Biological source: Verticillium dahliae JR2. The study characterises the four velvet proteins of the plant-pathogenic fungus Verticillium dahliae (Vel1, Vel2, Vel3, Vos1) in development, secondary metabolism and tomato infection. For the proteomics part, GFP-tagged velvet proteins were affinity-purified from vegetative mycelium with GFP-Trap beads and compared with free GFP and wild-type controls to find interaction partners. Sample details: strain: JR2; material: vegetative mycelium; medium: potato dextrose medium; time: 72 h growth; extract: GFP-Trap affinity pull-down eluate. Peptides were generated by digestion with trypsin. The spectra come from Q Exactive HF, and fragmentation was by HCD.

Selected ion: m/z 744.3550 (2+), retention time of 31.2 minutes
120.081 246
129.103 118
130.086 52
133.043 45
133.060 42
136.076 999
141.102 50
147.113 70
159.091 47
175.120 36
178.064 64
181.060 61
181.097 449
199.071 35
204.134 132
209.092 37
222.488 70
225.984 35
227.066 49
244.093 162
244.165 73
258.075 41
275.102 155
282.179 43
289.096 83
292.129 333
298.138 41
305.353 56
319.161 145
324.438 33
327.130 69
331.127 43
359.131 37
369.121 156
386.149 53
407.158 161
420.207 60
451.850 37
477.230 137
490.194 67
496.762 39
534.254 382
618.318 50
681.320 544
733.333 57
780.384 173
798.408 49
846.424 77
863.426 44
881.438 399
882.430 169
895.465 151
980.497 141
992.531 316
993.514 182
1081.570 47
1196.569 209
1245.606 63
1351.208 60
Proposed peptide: YQDTVTVFGGTD[Carbamidomethyl]K (prob. 75%)
Assignments: 147.113 y1, 319.161 y2, 420.207 y3, 477.230 y4, 534.254 y5, 681.320 y6, 780.384 y7, 881.438 y8, 980.497 y9, 1081.570 y10, 1196.569 y11, 292.129 b2, 407.158 b3, 129.103 y1-H2O, 130.086 y1-NH3, 863.426 y8-H2O, 275.102 b2-NH3, 490.194 b4-H2O, 244.093 int(QD), 331.127 int(GTD[Carbamidomethyl]), 120.081 imm F, 136.076 imm Y